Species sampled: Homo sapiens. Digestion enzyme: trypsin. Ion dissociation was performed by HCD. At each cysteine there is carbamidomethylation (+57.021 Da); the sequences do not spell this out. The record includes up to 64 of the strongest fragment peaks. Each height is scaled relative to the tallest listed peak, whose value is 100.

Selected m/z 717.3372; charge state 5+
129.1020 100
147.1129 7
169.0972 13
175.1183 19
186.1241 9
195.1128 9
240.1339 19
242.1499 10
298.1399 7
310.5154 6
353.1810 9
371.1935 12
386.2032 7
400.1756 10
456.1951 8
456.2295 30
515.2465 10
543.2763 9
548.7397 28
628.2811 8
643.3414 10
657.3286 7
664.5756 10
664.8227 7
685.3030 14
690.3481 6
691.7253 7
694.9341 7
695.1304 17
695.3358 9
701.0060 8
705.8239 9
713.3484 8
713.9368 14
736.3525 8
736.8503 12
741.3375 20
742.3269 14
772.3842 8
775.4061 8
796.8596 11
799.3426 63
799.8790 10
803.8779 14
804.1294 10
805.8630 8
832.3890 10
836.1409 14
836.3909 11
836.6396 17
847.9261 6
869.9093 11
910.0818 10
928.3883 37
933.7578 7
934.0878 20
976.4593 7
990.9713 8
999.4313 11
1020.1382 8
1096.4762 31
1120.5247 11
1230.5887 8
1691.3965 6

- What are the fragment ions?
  {"y1": 175.1183, "y4": 456.2295, "y6": 628.2811, "y7": 685.3030, "y8": 742.3269, "y9": 799.3426, "y9++": 400.1756, "y10": 928.3883, "y11": 999.4313, "y12": 1096.4762, "y12++": 548.7397, "y15++": 705.8239, "y16++": 741.3375, "y17++": 805.8630, "y18++": 869.9093, "y20++": 990.9713, "y22++": 1120.5247, "y26+++": 910.0818, "y27+++": 933.7578, "y28+++": 976.4593, "b2": 242.1499, "b3": 371.1935, "b13++": 736.3525, "y17-H2O++": 796.8596, "b3-H2O": 353.1810, "p-NH3^5": 713.9368, "int(PA)": 169.0972, "int(GK)": 186.1241, "int(EPA)": 298.1399, "int(KEAG)": 386.2032, "b13++ isotope": 736.8503, "y27+++ isotope": 934.0878}

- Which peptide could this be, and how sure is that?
  (+42.01)-AKEGVEKAEETEQMIEKEAGKEPAEGGGGDGSHR 99%